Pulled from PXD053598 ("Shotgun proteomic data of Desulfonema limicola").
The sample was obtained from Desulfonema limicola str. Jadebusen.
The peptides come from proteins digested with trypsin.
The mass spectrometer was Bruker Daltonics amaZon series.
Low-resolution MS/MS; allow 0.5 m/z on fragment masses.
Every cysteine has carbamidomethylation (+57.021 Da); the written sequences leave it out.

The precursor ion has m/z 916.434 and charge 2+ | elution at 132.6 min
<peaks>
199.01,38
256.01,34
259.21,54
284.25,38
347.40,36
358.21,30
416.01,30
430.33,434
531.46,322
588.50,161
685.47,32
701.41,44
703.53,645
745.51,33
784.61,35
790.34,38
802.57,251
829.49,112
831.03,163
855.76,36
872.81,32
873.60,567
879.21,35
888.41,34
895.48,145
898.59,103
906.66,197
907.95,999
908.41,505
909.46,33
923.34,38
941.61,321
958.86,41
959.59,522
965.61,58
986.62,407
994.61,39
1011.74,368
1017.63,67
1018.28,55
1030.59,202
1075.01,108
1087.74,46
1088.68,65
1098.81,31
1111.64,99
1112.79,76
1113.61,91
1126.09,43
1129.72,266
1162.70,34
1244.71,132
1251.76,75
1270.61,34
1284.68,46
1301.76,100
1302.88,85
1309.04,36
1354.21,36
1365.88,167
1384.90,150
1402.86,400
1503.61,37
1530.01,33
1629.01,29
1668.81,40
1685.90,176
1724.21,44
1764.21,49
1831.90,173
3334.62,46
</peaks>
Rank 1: TAMYDYTIAVDGTPWK
Conf.: confident
Other possibilities: -
Modifications: none; Monoisotopic mass: 1830.8498 Da; Matched intensity: 63%; Cleavages seen: 10 of 15; Protein's organism: Desulfonema limicola; Measured neutral mass: 1830.853 Da
Explained peaks: 430.33 is y3, 531.46 is y4, 588.50 is y5, 685.47 is y6-H2O, 703.53 is y6, 745.51 is b6, 784.61 is y7-H2O, 802.57 is y7, 829.49 is b7-NH3, 873.60 is y8, 908.41 is p-NH3^2, 941.61 is b8-H2O, 959.59 is b8, 986.62 is y9, 1030.59 is b9, 1087.74 is y10, 1111.64 is b10-H2O, 1112.79 is b10-H2O 13C, 1129.72 is b10, 1244.71 is b11, 1284.68 is b12-NH3, 1301.76 is b12, 1302.88 is b12 13C, 1365.88 is y12, 1384.90 is b13-H2O, 1402.86 is b13, 1668.81 is b15-NH3, 1685.90 is b15